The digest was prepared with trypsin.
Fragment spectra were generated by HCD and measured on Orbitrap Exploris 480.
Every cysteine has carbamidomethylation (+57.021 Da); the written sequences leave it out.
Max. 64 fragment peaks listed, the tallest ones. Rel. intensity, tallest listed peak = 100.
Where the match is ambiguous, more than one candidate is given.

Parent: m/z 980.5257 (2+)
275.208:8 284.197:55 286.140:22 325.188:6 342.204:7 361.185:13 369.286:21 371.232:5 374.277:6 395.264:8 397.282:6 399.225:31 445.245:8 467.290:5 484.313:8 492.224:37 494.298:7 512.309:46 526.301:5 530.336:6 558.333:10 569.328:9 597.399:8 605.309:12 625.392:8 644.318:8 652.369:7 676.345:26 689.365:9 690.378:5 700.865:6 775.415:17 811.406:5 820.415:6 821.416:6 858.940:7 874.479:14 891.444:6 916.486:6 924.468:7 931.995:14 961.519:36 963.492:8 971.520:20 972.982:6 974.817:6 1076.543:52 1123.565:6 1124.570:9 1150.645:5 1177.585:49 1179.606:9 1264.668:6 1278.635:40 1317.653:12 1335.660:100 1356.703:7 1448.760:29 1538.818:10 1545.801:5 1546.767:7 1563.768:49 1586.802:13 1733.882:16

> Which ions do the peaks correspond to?
y3 +EGR 361.185
y4 +M 492.224
y5 +I 605.309
y6 +A 676.345
y7 +V 775.415
y8 +V 874.479
y9 +S 961.519
y10 +N(+0.98) 1076.543
y11 +T 1177.585
y12 +T 1278.635
y13 +G 1335.660
y15 +DL 1563.768
y17 +GI 1733.882
b3 +IIG 284.197
b4 +I 397.282
b5 +D 512.309
b6 +L 625.392
y13-H2O 1317.653
b5-H2O 494.298
a4 369.286
a5 484.313
a6 597.399
parent-H2O^2+ 971.520
internal GID 286.140
internal IDL 342.204
internal IGID 399.225

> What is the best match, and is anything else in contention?
IIGIDLGTTN(+0.98)SVVAIMEGR (99%)

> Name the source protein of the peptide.
Chaperone protein DnaK (dnaK, A0AAE6KSK2), residues 4 to 22.

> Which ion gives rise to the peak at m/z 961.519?
The peak at m/z 961.519 is y9: the last 9 residues (SVVAIMEGR), charge 1+.